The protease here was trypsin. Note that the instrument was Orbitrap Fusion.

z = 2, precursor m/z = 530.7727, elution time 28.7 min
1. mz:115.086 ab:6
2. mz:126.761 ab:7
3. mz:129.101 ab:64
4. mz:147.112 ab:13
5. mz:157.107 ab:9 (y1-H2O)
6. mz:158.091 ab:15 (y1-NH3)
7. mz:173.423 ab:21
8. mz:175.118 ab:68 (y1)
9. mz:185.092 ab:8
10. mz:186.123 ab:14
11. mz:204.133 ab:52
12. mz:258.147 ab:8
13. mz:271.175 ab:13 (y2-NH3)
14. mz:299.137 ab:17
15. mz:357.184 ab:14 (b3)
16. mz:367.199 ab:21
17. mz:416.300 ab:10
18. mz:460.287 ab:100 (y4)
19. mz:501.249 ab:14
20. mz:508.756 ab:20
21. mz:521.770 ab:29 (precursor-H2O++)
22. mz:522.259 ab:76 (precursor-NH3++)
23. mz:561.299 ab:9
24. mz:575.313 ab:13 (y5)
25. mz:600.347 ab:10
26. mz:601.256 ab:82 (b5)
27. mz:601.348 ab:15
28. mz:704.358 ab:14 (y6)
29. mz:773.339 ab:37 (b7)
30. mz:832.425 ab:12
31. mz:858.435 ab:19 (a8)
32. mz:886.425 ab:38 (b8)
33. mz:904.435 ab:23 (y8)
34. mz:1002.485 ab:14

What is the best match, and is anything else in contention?
RAEEDTALR
Chance of being right: 0.99

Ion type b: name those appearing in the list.
b3, b5, b7 and b8.

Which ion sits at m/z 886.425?
The peak at m/z 886.425 belongs to b8, i.e. the first 8 residues (RAEEDTAL), charge 1+.

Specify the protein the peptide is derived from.
MgsA AAA+ ATPase C-terminal domain-containing protein (WMQ36_20065, A0ABV1DA62, Enterocloster hominis), residues 33 to 41.

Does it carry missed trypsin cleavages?
1 in total, after R1.